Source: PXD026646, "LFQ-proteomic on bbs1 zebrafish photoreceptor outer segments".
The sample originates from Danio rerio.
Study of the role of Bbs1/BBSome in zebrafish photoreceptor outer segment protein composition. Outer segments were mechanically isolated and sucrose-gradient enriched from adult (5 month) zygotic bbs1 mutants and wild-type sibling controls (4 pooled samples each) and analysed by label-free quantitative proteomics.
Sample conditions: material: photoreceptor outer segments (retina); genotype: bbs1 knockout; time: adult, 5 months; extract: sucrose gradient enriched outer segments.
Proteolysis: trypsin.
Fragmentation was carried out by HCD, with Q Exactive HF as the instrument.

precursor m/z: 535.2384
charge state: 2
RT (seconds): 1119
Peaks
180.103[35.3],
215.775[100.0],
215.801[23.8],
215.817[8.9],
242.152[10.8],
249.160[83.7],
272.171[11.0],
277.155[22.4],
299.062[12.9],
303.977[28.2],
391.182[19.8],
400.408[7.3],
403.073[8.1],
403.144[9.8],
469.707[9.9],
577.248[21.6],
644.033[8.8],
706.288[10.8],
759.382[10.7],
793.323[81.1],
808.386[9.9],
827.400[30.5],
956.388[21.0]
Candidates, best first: {"LYSEGEKED": "99%"}
Modified residues: none
Formula: C45H68N10O20
Monoisotopic mass: 1068.4611 Da
Precursor error: +1.0 ppm
Matched intensity: 46%
Bonds covered: 5 of 8
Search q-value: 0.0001
Protein's organism: Danio rerio
Neutral mass: 1068.462 Da
Order not fixed by the main ion series: G5-E6, K7-D9
Ion assignments: y3 = 391.182; y5 = 577.248; y6 = 706.288; y7 = 793.323; y8 = 956.388; b2 = 277.155; a2 = 249.160; internal SEGE = 403.144